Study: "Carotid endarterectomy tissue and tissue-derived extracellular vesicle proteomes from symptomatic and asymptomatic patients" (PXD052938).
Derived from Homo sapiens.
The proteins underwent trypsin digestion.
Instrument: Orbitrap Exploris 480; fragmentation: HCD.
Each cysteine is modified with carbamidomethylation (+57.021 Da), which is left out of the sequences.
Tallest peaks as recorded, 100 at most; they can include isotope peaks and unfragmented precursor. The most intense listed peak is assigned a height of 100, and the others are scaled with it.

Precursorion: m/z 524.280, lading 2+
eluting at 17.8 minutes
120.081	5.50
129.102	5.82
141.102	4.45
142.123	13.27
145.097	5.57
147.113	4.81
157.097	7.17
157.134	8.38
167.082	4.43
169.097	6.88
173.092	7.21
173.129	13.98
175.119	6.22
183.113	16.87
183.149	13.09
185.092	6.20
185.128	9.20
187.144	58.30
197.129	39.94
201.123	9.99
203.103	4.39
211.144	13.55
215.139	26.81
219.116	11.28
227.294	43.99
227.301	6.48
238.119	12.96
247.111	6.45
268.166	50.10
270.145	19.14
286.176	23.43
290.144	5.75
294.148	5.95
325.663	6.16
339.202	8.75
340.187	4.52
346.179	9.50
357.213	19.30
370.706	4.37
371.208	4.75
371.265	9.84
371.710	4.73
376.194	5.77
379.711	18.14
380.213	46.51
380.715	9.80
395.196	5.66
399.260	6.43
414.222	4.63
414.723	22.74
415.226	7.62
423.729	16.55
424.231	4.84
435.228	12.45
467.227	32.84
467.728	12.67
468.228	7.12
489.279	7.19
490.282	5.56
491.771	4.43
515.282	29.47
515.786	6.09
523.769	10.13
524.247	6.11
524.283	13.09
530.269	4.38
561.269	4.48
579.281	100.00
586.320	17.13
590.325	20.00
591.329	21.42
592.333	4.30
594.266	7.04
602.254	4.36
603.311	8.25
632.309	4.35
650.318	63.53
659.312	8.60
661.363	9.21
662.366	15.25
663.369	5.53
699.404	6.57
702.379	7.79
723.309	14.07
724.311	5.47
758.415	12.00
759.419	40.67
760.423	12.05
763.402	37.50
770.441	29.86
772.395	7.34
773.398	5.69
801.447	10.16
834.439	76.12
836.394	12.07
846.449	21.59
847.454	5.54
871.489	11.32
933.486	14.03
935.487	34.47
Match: M(+15.99)VVVGN(+0.98)GAVGK
Chance of being right: 40%
Observed mass: 1046.545 Da
Labelled peaks: 147.113 y1, 603.311 y7, 702.379 y8, 801.447 y9, 247.111 b2, 346.179 b3, 129.102 y1-H2O, 286.176 y3-NH3, 357.213 y4-NH3, 183.113 b2-CH4SO, 219.116 a2, 524.283 parent++